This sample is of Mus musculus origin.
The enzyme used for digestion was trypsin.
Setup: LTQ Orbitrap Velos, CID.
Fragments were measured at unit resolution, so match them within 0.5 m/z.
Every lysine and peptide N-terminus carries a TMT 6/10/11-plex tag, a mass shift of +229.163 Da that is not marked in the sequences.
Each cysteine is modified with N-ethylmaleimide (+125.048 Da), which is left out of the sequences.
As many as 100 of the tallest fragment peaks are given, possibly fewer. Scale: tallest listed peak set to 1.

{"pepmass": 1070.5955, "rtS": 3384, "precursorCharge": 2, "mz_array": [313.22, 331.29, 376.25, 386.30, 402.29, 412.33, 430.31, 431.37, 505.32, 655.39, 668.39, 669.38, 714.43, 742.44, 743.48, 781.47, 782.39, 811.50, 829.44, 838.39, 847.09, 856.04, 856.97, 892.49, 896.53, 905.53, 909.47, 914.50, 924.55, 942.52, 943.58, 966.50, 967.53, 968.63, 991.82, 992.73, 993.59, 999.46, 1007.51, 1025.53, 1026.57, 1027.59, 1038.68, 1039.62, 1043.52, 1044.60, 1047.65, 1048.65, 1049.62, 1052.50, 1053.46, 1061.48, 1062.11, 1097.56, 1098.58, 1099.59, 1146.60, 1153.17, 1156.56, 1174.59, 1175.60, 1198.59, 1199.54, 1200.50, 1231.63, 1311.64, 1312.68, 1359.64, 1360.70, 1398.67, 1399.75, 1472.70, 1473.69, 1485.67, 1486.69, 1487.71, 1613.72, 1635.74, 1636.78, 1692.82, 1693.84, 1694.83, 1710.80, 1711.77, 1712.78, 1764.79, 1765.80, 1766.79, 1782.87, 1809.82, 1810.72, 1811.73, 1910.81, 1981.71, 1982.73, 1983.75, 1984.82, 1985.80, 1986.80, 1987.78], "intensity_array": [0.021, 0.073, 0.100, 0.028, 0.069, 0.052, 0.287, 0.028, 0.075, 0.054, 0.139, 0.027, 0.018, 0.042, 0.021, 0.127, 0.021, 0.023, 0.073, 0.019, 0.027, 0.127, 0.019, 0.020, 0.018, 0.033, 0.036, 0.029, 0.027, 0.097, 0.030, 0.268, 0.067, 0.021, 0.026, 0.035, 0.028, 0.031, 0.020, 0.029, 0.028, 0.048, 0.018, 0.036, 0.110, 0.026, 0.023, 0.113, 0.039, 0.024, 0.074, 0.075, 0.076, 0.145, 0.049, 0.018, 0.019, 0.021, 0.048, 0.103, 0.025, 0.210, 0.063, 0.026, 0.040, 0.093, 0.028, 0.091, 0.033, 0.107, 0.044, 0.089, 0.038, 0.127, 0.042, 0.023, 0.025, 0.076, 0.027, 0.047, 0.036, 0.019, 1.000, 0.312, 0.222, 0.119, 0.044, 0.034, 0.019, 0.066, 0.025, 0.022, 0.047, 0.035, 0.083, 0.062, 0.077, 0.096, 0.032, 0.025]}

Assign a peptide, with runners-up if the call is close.
TVPQSSLTMGQLYEK [almost certain, 99%]

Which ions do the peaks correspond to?
b1 (331.29); y1 (376.25); a2 (402.29); b2-18 (412.33); b2 (430.31); b2 M+1 (431.37); y2 (505.32); b4 (655.39); y3 (668.39); y3 M+1 (669.38); a5 (714.43); b5 (742.44); y4 (781.47); y4 M+1 (782.39); b6-18 (811.50); b6 (829.44); y13(2+) (856.04); y5-17 (892.49); y14(2+) (905.53); y5 (909.47); a7 (914.50); b7-18 (924.55); b7 (942.52); b7 M+1 (943.58); y6 (966.50); y6 M+1 (967.53); b8-18 (1025.53); b8 (1043.52); b8 M+1 (1044.60); y7 (1097.56); y7 M+1 (1098.58); b9-18 (1156.56); b9 (1174.59); b9 M+1 (1175.60); y8 (1198.59); y8 M+1 (1199.54); b10 (1231.63); y9 (1311.64); y9 M+1 (1312.68); b11 (1359.64); b11 M+1 (1360.70); y10 (1398.67); y10 M+1 (1399.75); b12 (1472.70); b12 M+1 (1473.69); y11 (1485.67); y11 M+1 (1486.69); y12 (1613.72); b13 (1635.74); b13 M+1 (1636.78); y13-18 (1692.82); y13 (1710.80); y13 M+1 (1711.77); b14 (1764.79); b14 M+1 (1765.80); y14 (1809.82); y14 M+1 (1810.72)

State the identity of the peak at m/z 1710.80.
That's y13 at m/z 1710.80, in other words the last 13 residues (PQSSLTMGQLYEK), charge 1+.

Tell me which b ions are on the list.
b1, b2, b4, b5, b6, b7, b8, b9, b10, b11, b12, b13 and b14.

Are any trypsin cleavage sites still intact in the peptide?
Missed cleavages: none.

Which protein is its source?
Gamma-aminobutyric acid receptor-associated protein-like 2 (Gabarapl2, P60521), residues 83 to 97.